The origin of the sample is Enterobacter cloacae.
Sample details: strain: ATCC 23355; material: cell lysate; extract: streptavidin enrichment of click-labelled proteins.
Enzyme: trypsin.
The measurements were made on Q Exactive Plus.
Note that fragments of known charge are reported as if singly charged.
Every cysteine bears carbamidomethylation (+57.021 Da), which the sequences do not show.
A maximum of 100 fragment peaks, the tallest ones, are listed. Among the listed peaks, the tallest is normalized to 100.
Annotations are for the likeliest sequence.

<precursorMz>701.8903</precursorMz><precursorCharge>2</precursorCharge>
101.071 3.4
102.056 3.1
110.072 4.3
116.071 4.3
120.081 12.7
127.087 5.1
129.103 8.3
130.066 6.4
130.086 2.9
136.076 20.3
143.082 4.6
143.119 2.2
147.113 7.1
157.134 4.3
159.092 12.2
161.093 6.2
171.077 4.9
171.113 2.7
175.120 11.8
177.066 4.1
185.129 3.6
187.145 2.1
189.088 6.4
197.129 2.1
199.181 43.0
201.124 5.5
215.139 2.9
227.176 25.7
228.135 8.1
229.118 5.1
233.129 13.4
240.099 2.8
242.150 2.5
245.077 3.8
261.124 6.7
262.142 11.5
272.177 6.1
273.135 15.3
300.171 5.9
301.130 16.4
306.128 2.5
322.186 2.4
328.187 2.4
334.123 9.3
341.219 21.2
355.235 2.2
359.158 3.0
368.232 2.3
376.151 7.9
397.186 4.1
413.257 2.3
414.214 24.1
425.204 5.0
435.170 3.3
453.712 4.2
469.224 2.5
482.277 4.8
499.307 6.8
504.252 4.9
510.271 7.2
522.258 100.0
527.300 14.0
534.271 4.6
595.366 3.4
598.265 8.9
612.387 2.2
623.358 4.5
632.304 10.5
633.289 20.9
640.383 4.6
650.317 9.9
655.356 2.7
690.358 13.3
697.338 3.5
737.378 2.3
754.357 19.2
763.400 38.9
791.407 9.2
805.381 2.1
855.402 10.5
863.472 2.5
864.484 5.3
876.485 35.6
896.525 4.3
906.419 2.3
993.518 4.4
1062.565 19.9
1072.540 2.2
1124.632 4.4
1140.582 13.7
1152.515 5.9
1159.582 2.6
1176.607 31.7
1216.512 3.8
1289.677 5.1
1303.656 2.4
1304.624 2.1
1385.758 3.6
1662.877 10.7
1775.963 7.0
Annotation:
522.258 y4
199.181 a2
763.400 y6
876.485 y7
1176.607 y9
227.176 b2
414.214 internal LNW
341.219 b3
633.289 y5-NH3
136.076 Imm-Y
1062.565 y8
301.130 internal NW
273.135 internal NW-CO
527.300 b4
233.129 internal PY-CO
159.092 Imm-W
262.142 y2
632.304 y5-H2O
650.317 y5
129.103 y1-H2O
228.135 internal LN
376.151 internal PYD
510.271 b4-NH3
147.113 y1
499.307 a4
261.124 internal PY
272.177 internal WL-CO
300.171 internal WL
425.204 y3
504.252 y4-H2O
640.383 b5
623.358 b5-NH3
101.071 Imm-Q
130.086 y1-NH3
1159.582 y9-NH3
242.150 internal LQ
413.257 internal WLL
355.235 internal LLQ
612.387 a5
Possible identities:
#1 ILNWLLQPYDK: 0.99
PTMs: none
Monoisotopic mass: 1401.7656 Da
Backbone bonds with an ion: 9 of 10
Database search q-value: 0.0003
Taxon: Enterobacter cloacae
Measured neutral mass: 1401.766 Da